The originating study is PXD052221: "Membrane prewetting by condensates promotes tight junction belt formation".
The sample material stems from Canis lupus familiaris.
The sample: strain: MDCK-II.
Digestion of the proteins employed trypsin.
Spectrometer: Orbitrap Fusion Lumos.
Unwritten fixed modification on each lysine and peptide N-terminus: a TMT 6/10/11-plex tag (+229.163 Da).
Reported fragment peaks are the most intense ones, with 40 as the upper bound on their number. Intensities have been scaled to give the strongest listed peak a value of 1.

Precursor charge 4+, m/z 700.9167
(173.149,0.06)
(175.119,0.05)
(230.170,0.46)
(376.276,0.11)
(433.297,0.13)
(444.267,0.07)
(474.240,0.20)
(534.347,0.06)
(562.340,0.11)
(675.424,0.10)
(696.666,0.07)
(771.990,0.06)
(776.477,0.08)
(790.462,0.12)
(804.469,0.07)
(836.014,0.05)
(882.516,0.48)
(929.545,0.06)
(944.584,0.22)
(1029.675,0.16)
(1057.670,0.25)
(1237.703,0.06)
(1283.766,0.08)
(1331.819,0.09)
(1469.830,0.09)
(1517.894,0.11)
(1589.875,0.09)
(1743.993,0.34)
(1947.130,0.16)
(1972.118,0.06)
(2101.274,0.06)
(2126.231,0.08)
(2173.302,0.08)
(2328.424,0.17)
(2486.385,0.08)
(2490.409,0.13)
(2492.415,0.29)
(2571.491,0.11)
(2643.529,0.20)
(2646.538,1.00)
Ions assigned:
- 376.276: y1 +K
- 433.297: y2 +G
- 562.340: y3 +E
- 675.424: y4 +I
- 804.469: y5 +E
- 1517.894: y10
- 1743.993: y12 +PE
- 776.477: y15³⁺ +LKL
- 474.240: b2 +ED
- 944.584: b4 +LK
- 1057.670: b5 +L
- 1283.766: b7 +PE
- 1469.830: b9 +GE
- 2126.231: b13
- 1029.675: a5
- 696.666: precursor-NH3⁴⁺
- 230.170: cleaved tag
Sequence: EDLKLPEGELGKEIEGK (confidence 99%)
Modifications: only the fixed ones
Formula: C114[13C]16H218N24[15N]4O38
Calculated mass: 2799.6405 Da
Mass error: -1.0 ppm
Share of listed intensity explained: 43%
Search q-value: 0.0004
Species: Canis lupus